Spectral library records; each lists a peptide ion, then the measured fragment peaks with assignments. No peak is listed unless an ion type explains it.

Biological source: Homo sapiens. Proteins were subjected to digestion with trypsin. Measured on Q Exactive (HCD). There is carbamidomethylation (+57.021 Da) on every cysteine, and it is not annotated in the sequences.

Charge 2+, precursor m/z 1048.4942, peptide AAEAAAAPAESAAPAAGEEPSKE
mz=143.08 int=14 <b2>
mz=214.12 int=21 <internal-AAA>
mz=240.13 int=10 <internal-AAP>
mz=272.12 int=34 <b3>
mz=285.16 int=22 <internal-AAAA>
mz=298.14 int=26 <internal-PAE>
mz=311.17 int=9 <internal-AAAP>
mz=313.19 int=8 <internal-PSK>
mz=315.17 int=5 <a4>
mz=325.15 int=15 <b4-H2O>
mz=343.16 int=28 <b4>
mz=369.18 int=30 <internal-APAE>
mz=385.17 int=6 <internal-PAES>
mz=386.20 int=9 <a5>
mz=396.19 int=21 <b5-H2O>
mz=414.20 int=45 <b5>
mz=426.20 int=5 <internal-PAAGE>
mz=457.24 int=14 <a6>
mz=460.24 int=21 <y4>
mz=467.22 int=17 <b6-H2O>
mz=485.24 int=70 <b6>
mz=527.25 int=16 <internal-PAESAA>
mz=538.26 int=5 <b7-H2O>
mz=555.24 int=16 <internal-PAAGEE>
mz=556.27 int=26 <b7>
mz=571.27 int=6 <y5-H2O>
mz=572.26 int=5 <y5-NH3>
mz=589.28 int=8 <y5>
mz=770.86 int=5 <y16^2+>
mz=775.35 int=15 <y7>
mz=1014.47 int=60 <y10>
mz=1085.51 int=17 <y11>
mz=1156.54 int=8 <y12>
mz=1243.58 int=15 <y13>
mz=1372.63 int=5 <y14>
mz=1522.69 int=6 <y16-H2O>
mz=1523.69 int=9 <y16-NH3>
mz=1540.71 int=100 <y16>
mz=1611.76 int=16 <y17>
Estimated confidence: very strong

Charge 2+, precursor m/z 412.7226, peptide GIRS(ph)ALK
mz=129.10 int=41 <y1-H2O>
mz=130.09 int=43 <y1-NH3>
mz=143.12 int=10 <a2>
mz=147.11 int=39 <y1>
mz=171.11 int=2 <b2>
mz=234.14 int=2 <b5-H3PO4^2+>
mz=260.20 int=5 <y2>
mz=299.22 int=1 <a3>
mz=327.21 int=5 <b3>
mz=331.24 int=2 <y3>
mz=363.73 int=100 <p-H3PO4^2+>
mz=396.24 int=9 <b4-H3PO4>
mz=400.25 int=1 <y4-H3PO4>
mz=467.27 int=46 <b5-H3PO4>
mz=494.21 int=1 <b4>
mz=556.36 int=4 <y5-H3PO4>
mz=580.36 int=60 <b6-H3PO4>
mz=650.34 int=5 <a6>
mz=678.34 int=5 <b6>
Estimated confidence: very strong